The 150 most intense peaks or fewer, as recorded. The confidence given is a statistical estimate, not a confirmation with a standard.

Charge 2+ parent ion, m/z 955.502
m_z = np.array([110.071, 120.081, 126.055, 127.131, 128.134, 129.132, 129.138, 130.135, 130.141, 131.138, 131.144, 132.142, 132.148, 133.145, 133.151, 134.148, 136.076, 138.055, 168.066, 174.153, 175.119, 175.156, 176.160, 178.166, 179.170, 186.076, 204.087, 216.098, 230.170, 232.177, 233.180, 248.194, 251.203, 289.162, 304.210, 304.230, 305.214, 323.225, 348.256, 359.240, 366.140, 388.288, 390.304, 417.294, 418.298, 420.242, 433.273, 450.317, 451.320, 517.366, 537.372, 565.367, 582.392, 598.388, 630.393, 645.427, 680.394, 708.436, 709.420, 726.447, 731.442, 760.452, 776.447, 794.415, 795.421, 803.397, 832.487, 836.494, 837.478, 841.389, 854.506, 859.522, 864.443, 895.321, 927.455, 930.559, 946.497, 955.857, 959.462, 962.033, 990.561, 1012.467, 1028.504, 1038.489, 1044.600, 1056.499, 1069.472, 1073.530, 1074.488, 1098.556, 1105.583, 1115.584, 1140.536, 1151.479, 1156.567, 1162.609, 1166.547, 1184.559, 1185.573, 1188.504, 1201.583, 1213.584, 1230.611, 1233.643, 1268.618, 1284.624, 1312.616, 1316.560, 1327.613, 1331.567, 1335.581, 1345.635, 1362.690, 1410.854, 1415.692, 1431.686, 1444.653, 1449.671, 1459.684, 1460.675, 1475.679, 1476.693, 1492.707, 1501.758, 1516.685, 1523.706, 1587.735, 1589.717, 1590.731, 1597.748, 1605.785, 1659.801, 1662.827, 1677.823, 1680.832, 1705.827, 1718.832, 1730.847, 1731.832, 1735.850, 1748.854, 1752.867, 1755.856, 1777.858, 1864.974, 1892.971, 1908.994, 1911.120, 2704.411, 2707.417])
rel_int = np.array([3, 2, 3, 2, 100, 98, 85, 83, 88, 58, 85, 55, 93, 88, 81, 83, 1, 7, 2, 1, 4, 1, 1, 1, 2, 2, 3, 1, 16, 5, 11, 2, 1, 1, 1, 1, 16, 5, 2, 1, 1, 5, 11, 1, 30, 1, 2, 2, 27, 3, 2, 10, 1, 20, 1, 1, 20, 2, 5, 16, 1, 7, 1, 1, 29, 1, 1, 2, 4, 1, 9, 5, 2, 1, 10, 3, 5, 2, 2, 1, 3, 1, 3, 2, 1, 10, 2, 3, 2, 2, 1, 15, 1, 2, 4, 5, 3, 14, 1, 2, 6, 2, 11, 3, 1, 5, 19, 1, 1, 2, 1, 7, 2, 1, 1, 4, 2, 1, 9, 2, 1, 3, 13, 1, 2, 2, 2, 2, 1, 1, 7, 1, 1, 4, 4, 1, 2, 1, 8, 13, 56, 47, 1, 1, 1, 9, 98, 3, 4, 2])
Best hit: [TMTpro]-LFDDC[Carbamidomethyl]TQQFK[TMTpro]
Reliability: high, 99%
Modifications: a TMTpro tag on the N-terminus, carbamidomethylation on C5 and a TMTpro tag on K10
Monoisotopic mass: 1908.9901 Da
Bond coverage: 8 of 9
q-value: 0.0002
Neutral mass: 1908.989 Da
What each peak is:
F immonium 120.081
reporter ion 127.131
reporter ion 128.134
reporter ion 129.132
reporter ion 129.138
reporter ion 130.135
reporter ion 130.141
reporter ion 131.138
reporter ion 131.144
reporter ion 132.142
reporter ion 132.148
reporter ion 133.145
reporter ion 133.151
reporter ion 134.148
whole tag 305.214
a(1) 390.304
b(1) 418.298
y(1) 451.320
a(2) 537.372
b(2) 565.367
y(2) 598.388
b(3) 680.394
y(3)-18 708.436
y(3)-17 709.420
y(3) 726.447
b(4) 795.421
y(4)-18 836.494
y(4)-17 837.478
y(4) 854.506
parent-18^2 946.497
a(6) 1028.504
b(6)-18 1038.489
b(6) 1056.499
y(6)-17 1098.556
y(6) 1115.584
a(7) 1156.567
b(7)-18 1166.547
b(7) 1184.559
y(7)-17 1213.584
y(7) 1230.611
a(8) 1284.624
b(8) 1312.616
y(8) 1345.635
a(9) 1431.686
b(9) 1459.684
b(9) 13C 1460.675
y(9)-17 1475.679
y(9) 1492.707

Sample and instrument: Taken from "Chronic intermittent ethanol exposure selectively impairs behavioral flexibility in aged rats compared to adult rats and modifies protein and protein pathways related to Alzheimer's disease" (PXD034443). Origin (species): Rattus norvegicus. Conditions of this sample: material: hippocampus; time: aged (70 weeks old at start); tmt mix: ethanol gavage and water gavage rats; fraction: 17. Proteins were proteolysed with trypsin. Spectrometer: Q Exactive HF.